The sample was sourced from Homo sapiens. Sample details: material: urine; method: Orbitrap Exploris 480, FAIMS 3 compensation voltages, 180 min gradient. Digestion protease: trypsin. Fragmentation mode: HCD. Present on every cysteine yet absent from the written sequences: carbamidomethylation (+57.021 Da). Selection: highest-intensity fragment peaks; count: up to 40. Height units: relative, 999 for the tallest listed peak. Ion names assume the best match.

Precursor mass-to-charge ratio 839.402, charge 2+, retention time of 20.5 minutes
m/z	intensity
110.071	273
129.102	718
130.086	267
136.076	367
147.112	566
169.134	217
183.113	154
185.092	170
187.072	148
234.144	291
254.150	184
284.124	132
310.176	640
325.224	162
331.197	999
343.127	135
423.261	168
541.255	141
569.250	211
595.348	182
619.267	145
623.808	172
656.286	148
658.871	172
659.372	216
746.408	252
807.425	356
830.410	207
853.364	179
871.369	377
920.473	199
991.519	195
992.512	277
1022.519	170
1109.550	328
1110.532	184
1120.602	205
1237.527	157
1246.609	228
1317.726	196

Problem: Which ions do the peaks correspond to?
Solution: 129.102 is y_1-18, 310.176 is y_2, 147.112 is y_1, 871.369 is b_8, 136.076 is Y immonium, 807.425 is y_7, 1109.550 is y_10, 110.071 is H immonium, 130.086 is y_1-17, 1246.609 is y_11, 569.250 is b_5, 254.150 is b_3-18, 595.348 is y_5, 853.364 is b_8-18, 623.808 is y_11^2, 1022.519 is y_9, 423.261 is y_3, 1237.527 is b_12-18, 183.113 is b_2-18, 187.072 is int(N(+0.98)A), 656.286 is b_6, 619.267 is b_12-18^2, 541.255 is a_5, 284.124 is int(PN(+0.98)A)

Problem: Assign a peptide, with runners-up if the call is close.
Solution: VTACHSSQPN(+0.98)ATLYK (0.98)

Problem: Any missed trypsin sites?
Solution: No missed sites.